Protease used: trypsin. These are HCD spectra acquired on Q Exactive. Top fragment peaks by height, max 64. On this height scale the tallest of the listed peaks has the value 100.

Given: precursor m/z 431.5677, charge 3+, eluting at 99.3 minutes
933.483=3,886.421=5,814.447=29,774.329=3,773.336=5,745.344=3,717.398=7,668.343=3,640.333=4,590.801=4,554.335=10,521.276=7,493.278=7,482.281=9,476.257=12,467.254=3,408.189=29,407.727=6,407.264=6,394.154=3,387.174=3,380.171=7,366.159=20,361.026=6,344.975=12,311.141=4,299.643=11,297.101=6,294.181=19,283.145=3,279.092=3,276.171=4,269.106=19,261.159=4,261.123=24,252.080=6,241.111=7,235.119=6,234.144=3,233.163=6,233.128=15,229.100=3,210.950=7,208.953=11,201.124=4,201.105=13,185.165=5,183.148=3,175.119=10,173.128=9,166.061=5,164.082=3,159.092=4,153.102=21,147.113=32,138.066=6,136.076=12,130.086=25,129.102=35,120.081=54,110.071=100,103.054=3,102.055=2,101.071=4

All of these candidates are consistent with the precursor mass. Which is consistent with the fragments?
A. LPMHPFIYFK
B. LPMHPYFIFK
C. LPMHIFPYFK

Choose B, LPMHPYFIFK. b and y ions matched in the spectrum: 6 for A, 9 for B and 5 for C.

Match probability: 99%
Identified fragments: H immonium (110.07), F immonium (120.08), y(1)-H2O (129.10), y(1)-NH3 (130.09), Y immonium (136.08), y(1) (147.11), a(2) (183.15), int. PM-CO (201.11), int. PM (229.10), int. PY-CO (233.13), int. FI-CO (233.16), int. HP (235.12), int. MH-CO (241.11), int. PY (261.12), int. FI (261.16), int. MH (269.11), y(2)-H2O (276.17), y(2) (294.18), int. PMH (366.16), y(3) (407.26), y(6)++ (407.73), int. PYF (408.19), y(7)++ (476.26), int. PYFI (521.28), y(4) (554.34), int. PYFIF (668.34), y(5) (717.40), y(6) (814.45), b(7) (886.42)